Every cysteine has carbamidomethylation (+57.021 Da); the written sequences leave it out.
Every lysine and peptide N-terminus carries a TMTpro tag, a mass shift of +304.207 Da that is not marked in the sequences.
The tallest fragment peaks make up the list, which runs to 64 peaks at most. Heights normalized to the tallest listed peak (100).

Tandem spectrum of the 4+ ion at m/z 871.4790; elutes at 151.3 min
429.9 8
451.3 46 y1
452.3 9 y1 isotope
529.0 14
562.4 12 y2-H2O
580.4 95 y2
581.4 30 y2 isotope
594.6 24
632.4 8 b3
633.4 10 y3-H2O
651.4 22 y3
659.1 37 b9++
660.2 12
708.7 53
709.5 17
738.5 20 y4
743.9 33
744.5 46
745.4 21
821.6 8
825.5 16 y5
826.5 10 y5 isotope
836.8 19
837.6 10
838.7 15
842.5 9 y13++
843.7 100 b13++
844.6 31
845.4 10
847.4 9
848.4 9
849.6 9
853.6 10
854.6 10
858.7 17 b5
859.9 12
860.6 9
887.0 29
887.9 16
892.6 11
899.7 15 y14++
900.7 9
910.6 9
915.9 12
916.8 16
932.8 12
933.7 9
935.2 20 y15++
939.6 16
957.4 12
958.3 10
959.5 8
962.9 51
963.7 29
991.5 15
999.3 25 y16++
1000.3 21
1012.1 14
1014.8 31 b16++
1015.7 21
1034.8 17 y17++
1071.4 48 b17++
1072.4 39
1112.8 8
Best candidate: DLVLLSEIEVAQANDIISSTEISSAEK
Certainty: 99%
Mods: only the fixed ones
Calculated monoisotopic mass: 3481.8900 Da
Precursor mass error: -0.9 ppm
Share of listed intensity explained: 44%
Cleavages seen: 15 of 26
Protein match: Microtubule-associated protein 4 (MAP4, P27816)
Measured neutral mass: 3481.887 Da
Stretches of unproven order: D1-V3, S6-E9, D15-I16, S18-I22

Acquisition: The sample comes from Homo sapiens. Experimental condition: strain: HEK293A; material: cells; extract: streptavidin pulldown of biotinylated proteins; multiplexed conditions: Galphaq(Q209L)-TurboID, Galphaq(wild type)-TurboID, TurboID-CaaX control. Digestion of the proteins employed trypsin. MS/MS on Orbitrap Fusion, fragmentation by CID. The fragment scans are low resolution (about ±0.5 m/z).